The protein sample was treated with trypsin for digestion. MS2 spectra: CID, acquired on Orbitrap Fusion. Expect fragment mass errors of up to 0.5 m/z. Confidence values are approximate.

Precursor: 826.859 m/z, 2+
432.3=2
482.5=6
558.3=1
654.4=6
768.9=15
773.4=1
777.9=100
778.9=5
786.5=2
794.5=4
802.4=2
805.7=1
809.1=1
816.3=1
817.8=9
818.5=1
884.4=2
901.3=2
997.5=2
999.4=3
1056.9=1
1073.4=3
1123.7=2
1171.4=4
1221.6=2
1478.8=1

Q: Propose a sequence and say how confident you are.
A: [+229.1629]-SDGS[+79.9663]LDDGDGIHR (0.98)

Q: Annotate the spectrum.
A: b2 = 432.3; y4 = 482.5; b4-H3PO4 = 558.3; y6 = 654.4; precursor-H3PO4²⁺ = 777.9; b6-H3PO4 = 786.5; precursor-H2O²⁺ = 817.8; b7-H3PO4 = 901.3; y9 = 997.5; b7 = 999.4; b9-H3PO4 = 1073.4; b9 = 1171.4; y11 = 1221.6

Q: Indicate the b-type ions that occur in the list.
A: b2, b7 and b9.

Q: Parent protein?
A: Serine incorporator 1 (Serinc1, Q9QZI8), residues 361 to 373.

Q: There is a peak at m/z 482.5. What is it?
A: The peak at m/z 482.5 is assigned to y4, which represents the last 4 residues (GIHR), charge 1+.